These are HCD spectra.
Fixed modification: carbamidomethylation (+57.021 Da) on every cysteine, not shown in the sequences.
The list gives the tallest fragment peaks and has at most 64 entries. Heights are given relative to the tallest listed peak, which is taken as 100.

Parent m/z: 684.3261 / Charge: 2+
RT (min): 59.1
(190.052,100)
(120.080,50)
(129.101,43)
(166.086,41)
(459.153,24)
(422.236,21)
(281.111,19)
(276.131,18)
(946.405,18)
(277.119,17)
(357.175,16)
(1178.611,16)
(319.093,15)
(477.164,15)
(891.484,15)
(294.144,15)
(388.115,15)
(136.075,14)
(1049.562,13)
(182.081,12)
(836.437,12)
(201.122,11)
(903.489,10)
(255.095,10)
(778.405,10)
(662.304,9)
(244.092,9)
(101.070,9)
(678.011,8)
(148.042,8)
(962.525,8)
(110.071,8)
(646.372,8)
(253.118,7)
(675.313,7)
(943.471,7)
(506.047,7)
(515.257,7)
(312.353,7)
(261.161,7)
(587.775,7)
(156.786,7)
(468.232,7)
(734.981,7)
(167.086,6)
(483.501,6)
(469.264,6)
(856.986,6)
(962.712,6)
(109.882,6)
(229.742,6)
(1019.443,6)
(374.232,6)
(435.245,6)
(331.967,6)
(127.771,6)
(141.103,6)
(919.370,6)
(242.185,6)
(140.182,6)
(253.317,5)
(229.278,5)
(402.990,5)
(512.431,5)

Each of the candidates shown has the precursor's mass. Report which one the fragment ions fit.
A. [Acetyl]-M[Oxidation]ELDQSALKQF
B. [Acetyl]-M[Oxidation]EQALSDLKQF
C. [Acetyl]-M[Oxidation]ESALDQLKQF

The answer is C.

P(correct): 99%
Fragment ions: 101.070 is immonium Q, 120.080 is immonium F, 166.086 is y1, 190.052 is b1, 242.185 is internal-LK, 244.092 is internal-DQ, 255.095 is b2-CH4SO, 276.131 is y2-H2O, 277.119 is y2-NH3, 294.144 is y2, 319.093 is b2, 357.175 is internal-LDQ, 388.115 is b3-H2O, 422.236 is y3, 459.153 is b4-H2O, 477.164 is b4, 675.313 is precursor-H2O++, 778.405 is y6, 891.484 is y7, 946.405 is b8, 962.525 is y8, 1049.562 is y9, 1178.611 is y10